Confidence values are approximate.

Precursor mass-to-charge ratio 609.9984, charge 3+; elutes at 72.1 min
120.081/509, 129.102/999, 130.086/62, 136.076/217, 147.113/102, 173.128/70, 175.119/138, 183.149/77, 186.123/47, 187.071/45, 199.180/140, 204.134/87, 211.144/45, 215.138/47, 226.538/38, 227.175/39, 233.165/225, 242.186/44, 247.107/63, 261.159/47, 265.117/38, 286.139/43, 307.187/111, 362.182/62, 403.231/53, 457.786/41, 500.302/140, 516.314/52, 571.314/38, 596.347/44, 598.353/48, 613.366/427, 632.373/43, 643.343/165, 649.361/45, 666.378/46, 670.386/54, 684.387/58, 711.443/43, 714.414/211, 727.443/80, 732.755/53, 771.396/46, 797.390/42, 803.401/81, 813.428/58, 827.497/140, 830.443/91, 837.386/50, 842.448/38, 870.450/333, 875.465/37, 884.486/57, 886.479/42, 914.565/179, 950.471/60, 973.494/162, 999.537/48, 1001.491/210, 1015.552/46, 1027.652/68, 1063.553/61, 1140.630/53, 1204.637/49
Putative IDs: {"RIVMPSEGMLTPIVER": "99%"}
Molecular formula: C79H138N22O23S2
Bond coverage: 10 of 15
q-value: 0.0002
Protein: DUF4912 domain-containing protein (Ferpe_1205, H9UCQ0)
Residues: 217-232
Measured neutral mass: 1826.973 Da
Order not fixed by the main ion series: R1-M4, P5-S6, V14-E15
Ion assignments: y1 175.12; y5 2+ 307.19; y3 403.23; b4 500.30; y4 516.31; y5 613.37; b6-H2O 666.38; b6 684.39; y6 714.41; y14-NH3 2+ 771.40; b7 813.43; y7 827.50; b8 870.45; a9 973.49; b9 1001.49; y9 1015.55

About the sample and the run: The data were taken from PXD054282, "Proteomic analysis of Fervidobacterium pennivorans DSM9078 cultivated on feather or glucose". Material from Fervidobacterium pennivorans DSM 9078 was analysed. Sample conditions: strain: DSM 9078; genome: CP003260. The peptides result from digestion with trypsin. The instrument was Orbitrap Exploris 480.